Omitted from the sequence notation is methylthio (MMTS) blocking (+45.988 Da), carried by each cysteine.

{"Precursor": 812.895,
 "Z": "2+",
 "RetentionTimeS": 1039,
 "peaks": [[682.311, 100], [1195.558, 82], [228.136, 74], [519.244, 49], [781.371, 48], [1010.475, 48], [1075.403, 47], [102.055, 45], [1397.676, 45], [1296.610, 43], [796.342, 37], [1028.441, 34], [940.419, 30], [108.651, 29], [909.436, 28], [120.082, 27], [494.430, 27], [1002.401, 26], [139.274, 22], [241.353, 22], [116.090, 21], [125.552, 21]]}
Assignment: LNTTGQTQVYNEEK
ID confidence: 0.99
Mods: none
Elemental formula: C68H109N19O27
Matched intensity: 62%
Bonds covered: 8 of 13
Explained peaks:
102.06 immonium E
228.14 b2
519.24 y4
682.31 y5
781.37 y6
909.44 y7
1010.48 y8
1195.56 y10
1296.61 y11
1397.68 y12

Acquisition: The biological material was derived from Saccharomyces cerevisiae. Sample conditions: material: mitochondria; method: Orbitrap Exploris 480, DDA positive mode. Digested with trypsin.